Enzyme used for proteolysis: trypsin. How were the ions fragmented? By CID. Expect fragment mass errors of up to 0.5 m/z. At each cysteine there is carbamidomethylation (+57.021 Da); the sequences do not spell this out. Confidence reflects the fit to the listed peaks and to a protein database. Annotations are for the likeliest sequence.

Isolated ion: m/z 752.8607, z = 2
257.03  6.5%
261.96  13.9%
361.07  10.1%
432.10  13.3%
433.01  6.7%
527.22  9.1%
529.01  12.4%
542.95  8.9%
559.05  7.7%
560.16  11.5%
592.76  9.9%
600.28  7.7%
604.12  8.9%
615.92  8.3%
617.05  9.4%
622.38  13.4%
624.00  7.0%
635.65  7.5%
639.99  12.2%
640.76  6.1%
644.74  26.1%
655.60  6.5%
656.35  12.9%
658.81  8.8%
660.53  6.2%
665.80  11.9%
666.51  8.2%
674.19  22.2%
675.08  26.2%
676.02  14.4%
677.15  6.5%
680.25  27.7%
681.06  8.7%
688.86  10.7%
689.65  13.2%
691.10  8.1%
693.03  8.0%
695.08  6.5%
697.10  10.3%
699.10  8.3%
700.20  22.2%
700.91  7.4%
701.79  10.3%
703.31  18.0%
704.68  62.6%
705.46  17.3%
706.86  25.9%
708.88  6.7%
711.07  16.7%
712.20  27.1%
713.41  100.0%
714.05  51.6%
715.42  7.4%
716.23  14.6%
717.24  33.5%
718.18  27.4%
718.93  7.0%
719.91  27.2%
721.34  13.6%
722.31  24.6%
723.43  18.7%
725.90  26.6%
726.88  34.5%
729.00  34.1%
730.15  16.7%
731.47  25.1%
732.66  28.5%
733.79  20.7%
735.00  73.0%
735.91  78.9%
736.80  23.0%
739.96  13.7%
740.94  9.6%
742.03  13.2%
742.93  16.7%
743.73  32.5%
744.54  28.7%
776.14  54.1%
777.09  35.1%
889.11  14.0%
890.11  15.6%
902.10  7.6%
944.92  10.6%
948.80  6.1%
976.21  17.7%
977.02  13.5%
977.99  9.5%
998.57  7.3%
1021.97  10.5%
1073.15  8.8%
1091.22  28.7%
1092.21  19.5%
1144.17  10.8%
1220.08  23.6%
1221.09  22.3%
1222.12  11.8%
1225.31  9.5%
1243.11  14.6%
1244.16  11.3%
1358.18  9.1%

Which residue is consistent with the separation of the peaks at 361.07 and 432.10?
The residue matching the gap of 71.03 is alanine (A), residue mass 71.04.

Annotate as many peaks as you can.
y2+ +DK	261.96
y3+ +V	361.07
y4+ +A	432.10
y5+ +Q	560.16
y6+ +D	675.08
y7+ +T	776.14
y8+ +L	889.11
y9+ +S	976.21
y10+ +D	1091.22
y13++ +GVE	688.86
y14++ +G	717.24
b6+	529.01
b7+ +S	615.92
b8+ +L	729.00
b11+ +TDQ	1073.15
b12+ +A	1144.17
b8-H2O+	711.07
b13-H2O+	1225.31
a4+	257.03
precursor-H2O++	743.73
y6+ isotope	676.02
b8+ isotope	730.15
y7+ isotope	777.09
y9+ isotope	977.02
y10+ isotope	1092.21

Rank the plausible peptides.
AGGVEDSLTDQAVDK
Confidence: 0.99
Lower-ranked matches: none

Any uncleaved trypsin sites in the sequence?
Missed cleavages: none.